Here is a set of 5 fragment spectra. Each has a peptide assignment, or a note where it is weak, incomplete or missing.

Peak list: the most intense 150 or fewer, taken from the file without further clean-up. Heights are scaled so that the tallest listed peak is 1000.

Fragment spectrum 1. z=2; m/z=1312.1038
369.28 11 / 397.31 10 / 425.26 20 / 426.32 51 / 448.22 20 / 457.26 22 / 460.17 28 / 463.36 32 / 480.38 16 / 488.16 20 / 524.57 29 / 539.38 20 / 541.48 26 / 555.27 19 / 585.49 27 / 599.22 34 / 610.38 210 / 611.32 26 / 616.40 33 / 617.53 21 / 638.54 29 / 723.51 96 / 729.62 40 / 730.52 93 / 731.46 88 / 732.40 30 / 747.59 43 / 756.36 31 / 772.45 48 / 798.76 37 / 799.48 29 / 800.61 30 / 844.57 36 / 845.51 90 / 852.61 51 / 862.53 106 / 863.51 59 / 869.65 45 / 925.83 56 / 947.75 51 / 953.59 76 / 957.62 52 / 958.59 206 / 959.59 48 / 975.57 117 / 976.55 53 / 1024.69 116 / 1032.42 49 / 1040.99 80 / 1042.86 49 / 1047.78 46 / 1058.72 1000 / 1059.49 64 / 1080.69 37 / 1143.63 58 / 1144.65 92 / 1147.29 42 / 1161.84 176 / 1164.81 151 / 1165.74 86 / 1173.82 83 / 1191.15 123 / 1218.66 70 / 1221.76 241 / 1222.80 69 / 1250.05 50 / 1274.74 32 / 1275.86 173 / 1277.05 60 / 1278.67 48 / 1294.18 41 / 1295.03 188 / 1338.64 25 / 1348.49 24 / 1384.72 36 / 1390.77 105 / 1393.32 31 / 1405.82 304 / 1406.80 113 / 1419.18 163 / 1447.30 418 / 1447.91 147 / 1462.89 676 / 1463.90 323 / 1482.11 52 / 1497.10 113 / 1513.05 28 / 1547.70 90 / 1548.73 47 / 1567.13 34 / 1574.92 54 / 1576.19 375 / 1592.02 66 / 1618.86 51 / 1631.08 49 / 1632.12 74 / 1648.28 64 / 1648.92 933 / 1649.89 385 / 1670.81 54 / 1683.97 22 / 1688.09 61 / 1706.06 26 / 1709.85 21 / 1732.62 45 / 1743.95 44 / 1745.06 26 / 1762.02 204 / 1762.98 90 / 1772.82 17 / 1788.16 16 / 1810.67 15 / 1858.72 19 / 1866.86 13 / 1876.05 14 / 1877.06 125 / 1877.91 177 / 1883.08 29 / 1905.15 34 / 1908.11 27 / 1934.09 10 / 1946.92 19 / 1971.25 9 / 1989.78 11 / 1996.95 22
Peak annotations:
- y(3), 463.36
- y(4), 610.38
- y(5), 723.51
- y(6), 852.61
- y(7), 953.59
- y(9), 1164.81
- y(10), 1221.76
- y(12), 1405.82
- y(13), 1462.89
- y(14), 1592.02
- y(15), 1648.92
- y(16), 1762.02
- y(17), 1877.06
- y(21)++, 1191.15
- b(6), 747.59
- b(7), 862.53
- b(8), 975.57
- b(10), 1161.84
- b(11), 1218.66
- b(16), 1670.81
- y(14)-NH3, 1574.92
- b(4)-NH3, 397.31
- b(6)-H2O, 729.62
- b(6)-NH3, 730.52
- b(7)-H2O, 844.57
- b(7)-NH3, 845.51
- b(8)-H2O, 957.62
- b(8)-NH3, 958.59
- b(10)-H2O, 1143.63
- b(10)-NH3, 1144.65
- b(13)-H2O, 1384.72
- b(18)-H2O, 1883.08
- y(4) isotope, 611.32
- b(7) isotope, 863.51
- b(8)-NH3 isotope, 959.59
- b(8) isotope, 976.55
- y(9) isotope, 1165.74
- y(10) isotope, 1222.80
- y(12) isotope, 1406.80
- y(13) isotope, 1463.90
- y(15) isotope, 1649.89
- y(16) isotope, 1762.98
- y(17) isotope, 1877.91
Leading candidate: IEGNFWDIGEGPSGPNTEIFYDR[+10.0083] (confidence 99%)
Elemental formula: C112[13C]6H165N25[15N]4O39
Calculated mass: 2622.1902 Da
Precursor mass error: +1.1 ppm
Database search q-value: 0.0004
Measured neutral mass: 2622.193 Da

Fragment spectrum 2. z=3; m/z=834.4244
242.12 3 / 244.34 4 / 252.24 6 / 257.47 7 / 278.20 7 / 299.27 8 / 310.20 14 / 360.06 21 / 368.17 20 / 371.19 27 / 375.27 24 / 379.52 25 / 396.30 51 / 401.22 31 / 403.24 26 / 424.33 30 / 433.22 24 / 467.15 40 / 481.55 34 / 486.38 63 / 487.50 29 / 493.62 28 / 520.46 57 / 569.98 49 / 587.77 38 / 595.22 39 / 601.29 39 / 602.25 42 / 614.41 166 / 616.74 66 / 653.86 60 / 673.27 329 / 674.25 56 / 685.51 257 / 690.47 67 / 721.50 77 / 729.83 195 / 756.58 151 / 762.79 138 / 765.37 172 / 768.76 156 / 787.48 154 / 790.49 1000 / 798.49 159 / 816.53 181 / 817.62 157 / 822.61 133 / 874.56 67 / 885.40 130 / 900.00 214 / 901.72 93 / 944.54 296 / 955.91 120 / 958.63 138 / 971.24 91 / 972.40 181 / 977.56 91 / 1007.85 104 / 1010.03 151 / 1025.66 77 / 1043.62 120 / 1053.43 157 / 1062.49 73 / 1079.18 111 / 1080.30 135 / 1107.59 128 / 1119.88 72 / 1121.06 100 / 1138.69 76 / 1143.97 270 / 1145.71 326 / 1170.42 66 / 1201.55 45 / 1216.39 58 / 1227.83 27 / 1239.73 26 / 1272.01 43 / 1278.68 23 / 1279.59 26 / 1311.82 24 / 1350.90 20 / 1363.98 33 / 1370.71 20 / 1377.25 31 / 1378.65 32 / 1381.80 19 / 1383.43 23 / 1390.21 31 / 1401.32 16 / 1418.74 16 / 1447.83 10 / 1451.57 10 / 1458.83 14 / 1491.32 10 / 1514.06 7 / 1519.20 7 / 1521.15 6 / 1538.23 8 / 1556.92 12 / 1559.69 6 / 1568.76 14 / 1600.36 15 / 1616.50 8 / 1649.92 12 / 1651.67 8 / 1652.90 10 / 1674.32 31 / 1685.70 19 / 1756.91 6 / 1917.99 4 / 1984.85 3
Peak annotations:
- y(4), 396.30
- y(6), 614.41
- y(7), 685.51
- y(8), 798.49
- y(9), 885.40
- y(10), 972.40
- y(11), 1043.62
- y(13), 1227.83
- y(20)++, 1007.85
- b(13)++, 673.27
- b(14)++, 729.83
- b(15)++, 765.37
- b(19)++, 944.54
- b(20)++, 1010.03
- b(21)++, 1053.43
- b(23)++, 1145.71
- y(11)-H2O, 1025.66
- y(12)-H2O, 1138.69
- y(12)-H2O++, 569.98
- b(15)-H2O++, 756.58
- b(18)-H2O++, 900.00
- b(22)-H2O++, 1080.30
Leading candidate: ATSNIC[+57.0215]SNQALNALASSIAMSALGK[+8.0142] (confidence 90%)
Elemental formula: C96[13C]6H177N29[15N]2O37S2
Calculated mass: 2500.2505 Da
Precursor mass error: +0.3 ppm
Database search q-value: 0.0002
Measured neutral mass: 2500.251 Da

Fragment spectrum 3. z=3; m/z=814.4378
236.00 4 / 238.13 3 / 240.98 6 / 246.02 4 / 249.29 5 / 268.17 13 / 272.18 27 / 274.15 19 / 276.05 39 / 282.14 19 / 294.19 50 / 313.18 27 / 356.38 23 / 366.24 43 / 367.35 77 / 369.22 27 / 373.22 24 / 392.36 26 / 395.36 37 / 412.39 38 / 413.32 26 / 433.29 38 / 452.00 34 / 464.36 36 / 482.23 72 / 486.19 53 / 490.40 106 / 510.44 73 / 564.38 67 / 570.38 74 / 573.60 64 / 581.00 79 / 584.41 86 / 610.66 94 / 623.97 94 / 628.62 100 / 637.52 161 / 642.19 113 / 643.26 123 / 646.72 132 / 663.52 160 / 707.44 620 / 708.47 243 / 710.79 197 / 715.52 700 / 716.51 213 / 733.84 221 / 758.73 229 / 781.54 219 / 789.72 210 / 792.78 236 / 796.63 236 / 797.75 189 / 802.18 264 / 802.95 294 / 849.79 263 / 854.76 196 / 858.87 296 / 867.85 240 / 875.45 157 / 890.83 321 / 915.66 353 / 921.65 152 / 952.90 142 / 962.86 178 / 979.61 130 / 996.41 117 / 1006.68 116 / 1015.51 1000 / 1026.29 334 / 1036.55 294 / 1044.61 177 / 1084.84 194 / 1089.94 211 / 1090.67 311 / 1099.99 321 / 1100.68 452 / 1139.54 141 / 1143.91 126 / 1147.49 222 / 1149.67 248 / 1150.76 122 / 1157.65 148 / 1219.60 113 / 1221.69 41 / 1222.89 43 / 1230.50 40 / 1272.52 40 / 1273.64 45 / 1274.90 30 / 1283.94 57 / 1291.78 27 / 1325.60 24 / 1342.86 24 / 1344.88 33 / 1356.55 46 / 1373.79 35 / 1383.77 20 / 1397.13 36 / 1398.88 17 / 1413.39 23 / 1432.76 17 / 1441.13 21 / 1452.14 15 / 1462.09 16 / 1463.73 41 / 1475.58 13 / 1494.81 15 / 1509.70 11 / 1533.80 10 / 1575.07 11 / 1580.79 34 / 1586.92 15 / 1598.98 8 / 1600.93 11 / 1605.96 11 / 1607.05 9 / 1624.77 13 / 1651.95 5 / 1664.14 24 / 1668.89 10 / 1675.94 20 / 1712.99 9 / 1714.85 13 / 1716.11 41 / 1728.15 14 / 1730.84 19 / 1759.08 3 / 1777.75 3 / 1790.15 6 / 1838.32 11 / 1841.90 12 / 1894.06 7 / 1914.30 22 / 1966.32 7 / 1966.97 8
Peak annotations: none
Leading candidate: no confident match
Measured neutral mass: 2440.292 Da

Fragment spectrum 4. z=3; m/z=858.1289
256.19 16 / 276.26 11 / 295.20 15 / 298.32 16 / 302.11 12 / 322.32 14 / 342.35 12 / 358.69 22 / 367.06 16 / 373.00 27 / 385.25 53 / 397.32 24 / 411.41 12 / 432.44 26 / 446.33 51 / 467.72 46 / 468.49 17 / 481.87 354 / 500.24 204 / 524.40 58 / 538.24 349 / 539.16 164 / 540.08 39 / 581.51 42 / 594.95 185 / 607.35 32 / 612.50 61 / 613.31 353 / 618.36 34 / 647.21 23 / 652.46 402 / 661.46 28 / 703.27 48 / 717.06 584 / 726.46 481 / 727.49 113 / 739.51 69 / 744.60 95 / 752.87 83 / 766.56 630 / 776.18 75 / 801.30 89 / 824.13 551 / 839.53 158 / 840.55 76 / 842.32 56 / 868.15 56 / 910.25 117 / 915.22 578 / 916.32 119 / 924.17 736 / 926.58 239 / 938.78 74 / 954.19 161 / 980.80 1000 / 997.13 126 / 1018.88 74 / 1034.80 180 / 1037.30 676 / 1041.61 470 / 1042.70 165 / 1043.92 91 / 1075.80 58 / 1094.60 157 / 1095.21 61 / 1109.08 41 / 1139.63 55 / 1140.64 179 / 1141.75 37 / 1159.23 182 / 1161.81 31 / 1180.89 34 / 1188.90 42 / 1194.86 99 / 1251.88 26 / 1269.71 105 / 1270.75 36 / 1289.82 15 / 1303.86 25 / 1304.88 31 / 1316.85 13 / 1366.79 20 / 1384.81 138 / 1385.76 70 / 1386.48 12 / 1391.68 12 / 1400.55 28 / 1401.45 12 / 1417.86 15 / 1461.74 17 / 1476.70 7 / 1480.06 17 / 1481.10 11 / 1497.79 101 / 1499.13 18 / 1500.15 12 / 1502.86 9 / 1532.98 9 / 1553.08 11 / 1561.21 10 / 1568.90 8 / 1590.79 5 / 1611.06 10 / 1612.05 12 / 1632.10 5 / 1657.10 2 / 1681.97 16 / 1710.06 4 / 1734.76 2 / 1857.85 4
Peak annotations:
- y(3), 385.25
- y(4), 500.24
- y(5), 613.31
- y(6), 726.46
- y(7), 839.53
- y(8), 926.58
- y(9), 1041.61
- y(10), 1140.64
- y(11), 1269.71
- y(12), 1384.81
- y(13), 1497.79
- y(15), 1681.97
- y(16)++, 915.22
- b(3), 397.32
- b(5), 607.35
- b(6), 744.60
- b(6)++, 373.00
- b(7)++, 446.33
- b(8)++, 481.87
- b(9), 1075.80
- b(9)++, 538.24
- b(10)++, 594.95
- b(11), 1303.86
- b(11)++, 652.46
- b(12)++, 717.06
- b(13)++, 766.56
- b(14)++, 824.13
- b(16)++, 924.17
- b(17)++, 980.80
- b(18)++, 1037.30
- b(19)++, 1094.60
- b(20)++, 1159.23
- b(21)++, 1194.86
- y(12)-H2O, 1366.79
- y(7) isotope, 840.55
- y(9) isotope, 1042.70
- y(10) isotope, 1141.75
- y(11) isotope, 1270.75
- y(12) isotope, 1385.76
Leading candidate: VMR[+10.0083]PLHFAIIDEVDSILIDEAR[+10.0083] (confidence 99%)
Elemental formula: C102[13C]12H186N22[15N]8O34S
Calculated mass: 2571.3634 Da
Precursor mass error: +0.6 ppm
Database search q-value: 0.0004
Measured neutral mass: 2571.365 Da

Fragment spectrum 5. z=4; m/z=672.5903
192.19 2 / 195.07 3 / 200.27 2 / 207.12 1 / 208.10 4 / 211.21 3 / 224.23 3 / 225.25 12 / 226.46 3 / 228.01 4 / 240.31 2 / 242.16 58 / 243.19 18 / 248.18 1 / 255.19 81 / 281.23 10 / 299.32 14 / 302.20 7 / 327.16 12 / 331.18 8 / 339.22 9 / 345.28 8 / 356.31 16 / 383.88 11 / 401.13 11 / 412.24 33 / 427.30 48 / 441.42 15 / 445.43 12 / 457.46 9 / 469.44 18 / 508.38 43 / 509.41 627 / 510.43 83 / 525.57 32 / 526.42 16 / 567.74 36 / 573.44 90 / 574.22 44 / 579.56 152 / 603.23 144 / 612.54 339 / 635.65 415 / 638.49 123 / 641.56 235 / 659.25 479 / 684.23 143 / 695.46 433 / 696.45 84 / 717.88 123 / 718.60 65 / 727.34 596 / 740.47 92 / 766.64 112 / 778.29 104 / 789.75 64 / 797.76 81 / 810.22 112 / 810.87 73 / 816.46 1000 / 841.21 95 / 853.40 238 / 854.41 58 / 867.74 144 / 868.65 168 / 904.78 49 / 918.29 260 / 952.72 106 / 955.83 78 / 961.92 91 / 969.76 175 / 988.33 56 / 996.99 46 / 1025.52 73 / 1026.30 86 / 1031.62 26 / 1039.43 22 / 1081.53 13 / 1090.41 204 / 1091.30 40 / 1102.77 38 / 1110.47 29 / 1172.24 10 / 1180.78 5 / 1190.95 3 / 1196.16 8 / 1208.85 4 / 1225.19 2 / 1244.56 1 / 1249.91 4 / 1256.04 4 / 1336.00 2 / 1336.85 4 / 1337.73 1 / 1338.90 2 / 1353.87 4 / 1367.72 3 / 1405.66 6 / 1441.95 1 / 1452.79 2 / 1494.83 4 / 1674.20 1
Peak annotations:
- y(3), 412.24
- y(4), 509.41
- y(4)++, 255.19
- y(5), 638.49
- y(6), 695.46
- y(7), 766.64
- y(8), 853.40
- y(8)++, 427.30
- y(21)+++, 778.29
- y(22)+++, 816.46
- b(2), 242.16
- b(13)++, 789.75
- b(15)++, 868.65
- b(15)+++, 579.56
- b(16)++, 918.29
- b(16)+++, 612.54
- b(17)++, 961.92
- b(17)+++, 641.56
- b(18)++, 996.99
- b(19)++, 1025.52
- b(19)+++, 684.23
- b(20)++, 1090.41
- b(20)+++, 727.34
- b(17)-H2O+++, 635.65
- b(18)-H2O++, 988.33
- b(18)-H2O+++, 659.25
- y(14)-H2O++ or y(20)+++, 740.47
- y(9) or b(17)-H2O++, 952.72
- y(4) isotope, 510.43
- y(6) isotope, 696.45
- y(8) isotope, 854.41
Leading candidate: LQNLNDYDLTHLHSAVSAGEPLNR[+10.0083] (confidence 99%)
Elemental formula: C109[13C]6H181N31[15N]4O39
Calculated mass: 2686.3339 Da
Precursor mass error: -0.7 ppm
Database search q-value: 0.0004
Measured neutral mass: 2686.332 Da

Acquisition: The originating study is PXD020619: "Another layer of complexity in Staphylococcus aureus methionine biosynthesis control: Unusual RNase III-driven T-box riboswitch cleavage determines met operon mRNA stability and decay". Sample species: Staphylococcus aureus subsp. aureus str. Newman. Digestion protease: trypsin. Low-resolution MS/MS; allow 0.5 m/z on fragment masses.